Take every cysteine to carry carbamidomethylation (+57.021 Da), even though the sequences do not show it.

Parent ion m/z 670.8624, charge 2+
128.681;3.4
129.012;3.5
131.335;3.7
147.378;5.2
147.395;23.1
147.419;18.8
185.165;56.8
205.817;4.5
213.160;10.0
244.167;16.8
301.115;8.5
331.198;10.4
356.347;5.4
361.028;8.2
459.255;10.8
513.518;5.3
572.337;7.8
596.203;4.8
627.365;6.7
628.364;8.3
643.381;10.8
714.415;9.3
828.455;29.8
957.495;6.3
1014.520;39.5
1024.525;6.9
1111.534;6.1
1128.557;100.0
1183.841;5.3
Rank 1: VINGENAAIQSPK
Estimated probability: 0.99
PTMs: none; Mass error: +0.5 ppm; Share of listed intensity explained: 74%; Backbone bonds with an ion: 10 of 12; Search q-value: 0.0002; Precursor neutral mass: 1339.710 Da; Order taken from the database: V1-I2, P12-K13
Annotated peaks:
185.165 a2
213.160 b2
244.167 y2
301.115 NGE internal
331.198 y3
459.255 y4
572.337 y5
643.381 y6
714.415 y7
828.455 y8
957.495 y9
1014.520 y10
1111.534 y11-NH3
1128.557 y11

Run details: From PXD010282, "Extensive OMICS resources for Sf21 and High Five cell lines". Organisms in this study: Spodoptera frugiperda and Trichoplusia ni. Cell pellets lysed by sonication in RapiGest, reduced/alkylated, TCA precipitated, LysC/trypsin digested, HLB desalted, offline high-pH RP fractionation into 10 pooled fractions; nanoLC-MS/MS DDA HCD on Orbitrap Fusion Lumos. The sample: strain: High Five; material: cells; extract: tryptic peptides, high pH reversed-phase prefractionated; method: MaxQuant Andromeda peak list, HCD FTMS. The enzyme used for digestion was trypsin. Peaks come from MaxQuant's processed lists, in which most multiply charged fragments are given as 1+.